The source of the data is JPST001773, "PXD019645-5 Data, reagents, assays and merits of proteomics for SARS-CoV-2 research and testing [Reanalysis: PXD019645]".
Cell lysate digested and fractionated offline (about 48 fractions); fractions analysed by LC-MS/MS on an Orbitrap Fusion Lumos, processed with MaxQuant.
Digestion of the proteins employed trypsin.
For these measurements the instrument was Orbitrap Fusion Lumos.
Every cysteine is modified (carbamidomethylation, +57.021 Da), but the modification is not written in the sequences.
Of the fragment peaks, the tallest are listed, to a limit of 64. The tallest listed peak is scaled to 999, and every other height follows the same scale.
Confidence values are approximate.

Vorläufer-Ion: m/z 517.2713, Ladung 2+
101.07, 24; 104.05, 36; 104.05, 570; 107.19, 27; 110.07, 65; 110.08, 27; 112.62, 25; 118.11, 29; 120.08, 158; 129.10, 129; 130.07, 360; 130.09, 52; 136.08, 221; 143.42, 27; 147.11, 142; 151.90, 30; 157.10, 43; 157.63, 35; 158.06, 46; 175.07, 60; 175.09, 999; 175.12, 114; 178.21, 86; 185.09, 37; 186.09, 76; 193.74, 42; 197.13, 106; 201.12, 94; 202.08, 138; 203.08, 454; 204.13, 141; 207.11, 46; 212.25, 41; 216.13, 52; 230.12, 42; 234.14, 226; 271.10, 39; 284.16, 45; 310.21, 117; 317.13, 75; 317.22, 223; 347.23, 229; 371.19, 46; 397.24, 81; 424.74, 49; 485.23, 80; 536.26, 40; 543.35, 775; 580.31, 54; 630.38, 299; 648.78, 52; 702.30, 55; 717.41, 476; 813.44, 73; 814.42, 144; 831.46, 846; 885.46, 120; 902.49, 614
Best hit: MANSSPVLSK
Probability: 99%
Close rivals: none in contention
Formula: C43H76N12O15S
Calculated mass: 1032.5274 Da
Explained intensity: 76%
Measured neutral mass: 1032.528 Da
Annotated peaks:
  104.05 imm M
  129.10 y1-H2O
  130.09 y1-NH3
  147.11 y1
  157.10 int. SP-CO
  175.09 a2
  185.09 int. SP
  186.09 int. AN
  197.13 int. PV
  201.12 int. LS
  202.08 int. NS
  203.08 b2
  216.13 y2-H2O
  234.14 y2
  284.16 int. SPV
  310.21 int. PVL
  317.13 b3
  347.23 y3
  371.19 int. SSPV
  397.24 int. SPVL
  543.35 y5
  630.38 y6
  717.41 y7
  813.44 y8-H2O
  814.42 y8-NH3
  831.46 y8
  885.46 y9-NH3
  902.49 y9